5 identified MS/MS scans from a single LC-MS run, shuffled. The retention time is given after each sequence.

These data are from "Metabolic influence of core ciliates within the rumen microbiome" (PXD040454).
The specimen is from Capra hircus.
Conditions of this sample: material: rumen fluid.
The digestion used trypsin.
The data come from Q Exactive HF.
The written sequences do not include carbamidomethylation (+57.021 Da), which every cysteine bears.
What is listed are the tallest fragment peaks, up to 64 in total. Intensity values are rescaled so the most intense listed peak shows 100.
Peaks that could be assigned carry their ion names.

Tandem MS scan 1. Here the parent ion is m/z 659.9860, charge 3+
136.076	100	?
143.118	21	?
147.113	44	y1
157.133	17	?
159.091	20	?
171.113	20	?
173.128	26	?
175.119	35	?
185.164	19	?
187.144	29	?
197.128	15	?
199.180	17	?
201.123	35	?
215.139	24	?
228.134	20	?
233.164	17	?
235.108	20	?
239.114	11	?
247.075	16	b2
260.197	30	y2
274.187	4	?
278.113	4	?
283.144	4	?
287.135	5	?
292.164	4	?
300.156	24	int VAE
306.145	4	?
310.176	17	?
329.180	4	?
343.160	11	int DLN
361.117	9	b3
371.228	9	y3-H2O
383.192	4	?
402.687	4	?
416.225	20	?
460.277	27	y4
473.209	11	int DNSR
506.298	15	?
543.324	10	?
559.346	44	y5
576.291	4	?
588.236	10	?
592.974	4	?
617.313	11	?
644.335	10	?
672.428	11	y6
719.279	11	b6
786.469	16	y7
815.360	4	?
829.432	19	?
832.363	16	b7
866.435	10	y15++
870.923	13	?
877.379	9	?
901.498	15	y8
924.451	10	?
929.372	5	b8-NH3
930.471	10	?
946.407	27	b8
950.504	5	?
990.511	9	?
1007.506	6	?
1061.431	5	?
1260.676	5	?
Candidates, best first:
  MDNSRDLNMDNIVAEIK - 99%
tR = 54.9 min

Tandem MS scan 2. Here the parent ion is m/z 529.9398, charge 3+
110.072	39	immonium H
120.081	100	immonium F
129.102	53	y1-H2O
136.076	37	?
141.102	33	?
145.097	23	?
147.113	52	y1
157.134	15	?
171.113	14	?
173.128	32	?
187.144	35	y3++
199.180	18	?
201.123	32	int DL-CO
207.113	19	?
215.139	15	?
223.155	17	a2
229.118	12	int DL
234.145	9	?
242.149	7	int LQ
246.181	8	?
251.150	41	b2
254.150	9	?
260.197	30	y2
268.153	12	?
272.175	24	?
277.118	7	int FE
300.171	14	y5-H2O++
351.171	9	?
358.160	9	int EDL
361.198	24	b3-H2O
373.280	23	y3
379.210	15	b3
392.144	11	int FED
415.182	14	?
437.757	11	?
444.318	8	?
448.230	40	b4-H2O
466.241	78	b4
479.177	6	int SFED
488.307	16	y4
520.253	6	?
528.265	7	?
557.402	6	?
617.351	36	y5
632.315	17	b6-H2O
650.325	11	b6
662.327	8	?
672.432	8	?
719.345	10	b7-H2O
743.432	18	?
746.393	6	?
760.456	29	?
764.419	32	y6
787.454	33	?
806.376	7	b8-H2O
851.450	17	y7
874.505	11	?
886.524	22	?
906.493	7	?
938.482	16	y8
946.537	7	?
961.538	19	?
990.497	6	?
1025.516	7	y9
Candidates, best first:
  HLQSPSSSFEDLLK - 99%
tR = 44.6 min

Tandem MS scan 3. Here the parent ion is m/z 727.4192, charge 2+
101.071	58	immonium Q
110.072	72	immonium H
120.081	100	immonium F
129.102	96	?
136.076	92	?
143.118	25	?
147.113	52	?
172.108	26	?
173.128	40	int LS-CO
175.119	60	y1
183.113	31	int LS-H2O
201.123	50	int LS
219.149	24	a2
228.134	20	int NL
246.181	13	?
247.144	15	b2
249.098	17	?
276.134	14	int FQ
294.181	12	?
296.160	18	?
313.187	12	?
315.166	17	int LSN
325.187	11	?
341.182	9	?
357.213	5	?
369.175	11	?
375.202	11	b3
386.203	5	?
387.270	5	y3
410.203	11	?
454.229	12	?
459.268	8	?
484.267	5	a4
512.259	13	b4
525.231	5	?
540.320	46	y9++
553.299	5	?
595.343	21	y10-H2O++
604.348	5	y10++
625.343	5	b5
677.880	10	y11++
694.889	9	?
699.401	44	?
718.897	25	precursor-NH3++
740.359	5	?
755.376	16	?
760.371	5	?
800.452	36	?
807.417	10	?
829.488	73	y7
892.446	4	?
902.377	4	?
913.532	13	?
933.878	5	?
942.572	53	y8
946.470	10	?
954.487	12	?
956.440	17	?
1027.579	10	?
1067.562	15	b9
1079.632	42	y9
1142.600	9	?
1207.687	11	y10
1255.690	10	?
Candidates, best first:
  VFQHLSNLQVLR - 99%
Likely co-fragmented peptide: QALDNITPQVEVK, charge 2, m/z 727.90; its peaks: 147.113 -> y1, 246.181 -> y2, 313.187 -> b3, 699.401 -> y6, 800.452 -> y7, 913.532 -> y8, 1027.579 -> y9, 1142.600 -> y10, 1255.690 -> y11
tR = 37.9 min

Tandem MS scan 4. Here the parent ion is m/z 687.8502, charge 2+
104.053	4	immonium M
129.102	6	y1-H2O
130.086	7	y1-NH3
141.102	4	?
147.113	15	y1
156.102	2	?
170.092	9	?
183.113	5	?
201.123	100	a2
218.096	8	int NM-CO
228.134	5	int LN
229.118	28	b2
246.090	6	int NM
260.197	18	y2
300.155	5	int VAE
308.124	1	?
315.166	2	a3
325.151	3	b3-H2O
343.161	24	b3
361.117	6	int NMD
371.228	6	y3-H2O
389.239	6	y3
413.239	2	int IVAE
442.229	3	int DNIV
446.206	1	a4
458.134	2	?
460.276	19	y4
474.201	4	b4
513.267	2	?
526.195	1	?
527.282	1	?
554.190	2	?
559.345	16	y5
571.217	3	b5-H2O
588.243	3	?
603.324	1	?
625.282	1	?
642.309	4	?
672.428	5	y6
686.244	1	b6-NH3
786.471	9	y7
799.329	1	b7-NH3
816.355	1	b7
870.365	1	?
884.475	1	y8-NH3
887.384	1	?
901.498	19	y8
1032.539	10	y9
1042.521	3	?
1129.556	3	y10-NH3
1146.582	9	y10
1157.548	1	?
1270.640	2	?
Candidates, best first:
  DLNMDNIVAEIK - 99%
tR = 68.1 min

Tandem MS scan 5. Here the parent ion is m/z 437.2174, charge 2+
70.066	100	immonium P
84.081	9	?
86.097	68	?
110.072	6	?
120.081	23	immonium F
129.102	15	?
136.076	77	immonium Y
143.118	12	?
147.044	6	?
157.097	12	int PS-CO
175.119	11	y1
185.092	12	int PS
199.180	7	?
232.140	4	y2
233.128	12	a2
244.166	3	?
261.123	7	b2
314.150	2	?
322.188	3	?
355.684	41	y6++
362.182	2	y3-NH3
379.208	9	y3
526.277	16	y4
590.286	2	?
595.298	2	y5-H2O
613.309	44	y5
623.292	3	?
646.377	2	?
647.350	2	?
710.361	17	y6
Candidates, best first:
  YPSFFGR - 99%
tR = 41.4 min